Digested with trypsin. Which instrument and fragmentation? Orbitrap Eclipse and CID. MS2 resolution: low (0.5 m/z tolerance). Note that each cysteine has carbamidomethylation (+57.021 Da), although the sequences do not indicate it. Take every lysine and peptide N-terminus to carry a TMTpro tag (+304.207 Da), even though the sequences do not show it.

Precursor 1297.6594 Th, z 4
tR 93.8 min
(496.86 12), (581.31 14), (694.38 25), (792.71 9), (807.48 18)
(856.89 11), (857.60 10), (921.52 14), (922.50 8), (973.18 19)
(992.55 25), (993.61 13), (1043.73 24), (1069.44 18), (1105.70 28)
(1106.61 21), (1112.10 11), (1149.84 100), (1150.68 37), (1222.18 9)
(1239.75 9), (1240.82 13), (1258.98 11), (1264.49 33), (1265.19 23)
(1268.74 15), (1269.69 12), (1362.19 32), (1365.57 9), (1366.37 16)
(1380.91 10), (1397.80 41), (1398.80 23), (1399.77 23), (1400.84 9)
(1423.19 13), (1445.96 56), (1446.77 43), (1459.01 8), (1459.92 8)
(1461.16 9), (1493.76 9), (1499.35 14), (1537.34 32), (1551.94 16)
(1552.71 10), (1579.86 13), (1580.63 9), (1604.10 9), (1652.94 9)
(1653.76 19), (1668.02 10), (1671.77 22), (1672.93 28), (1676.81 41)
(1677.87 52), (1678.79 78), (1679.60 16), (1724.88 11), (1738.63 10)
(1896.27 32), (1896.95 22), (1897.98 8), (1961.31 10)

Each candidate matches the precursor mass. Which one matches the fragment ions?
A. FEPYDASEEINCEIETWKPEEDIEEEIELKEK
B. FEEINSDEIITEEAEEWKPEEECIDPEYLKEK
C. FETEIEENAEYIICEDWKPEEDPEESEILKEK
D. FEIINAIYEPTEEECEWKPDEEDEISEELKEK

Best fit: D
Matches among the b and y ions: 3 for A, 9 for B, 6 for C and 29 for D.

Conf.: almost certain
Peaks accounted for: [(581.31, "b2"), (694.38, "b3"), (792.71, "y8++"), (807.48, "b4"), (921.52, "b5"), (922.50, "b5 isotope"), (973.18, "y16+++"), (992.55, "b6"), (993.61, "b6 isotope"), (1043.73, "y12++"), (1069.44, "y18+++"), (1105.70, "b7"), (1106.61, "b7 isotope"), (1149.84, "y14++"), (1240.82, "a8"), (1264.49, "y23+++"), (1268.74, "b8"), (1269.69, "b8 isotope"), (1397.80, "b9"), (1398.80, "b9 isotope"), (1423.19, "y27+++"), (1445.96, "b18++"), (1459.01, "y16++"), (1461.16, "y28+++"), (1551.94, "b20++"), (1579.86, "b31+++ or y31+++"), (1668.02, "y19++"), (1671.77, "b22-H2O++"), (1724.88, "b12"), (1738.63, "b23++"), (1896.27, "y23++")]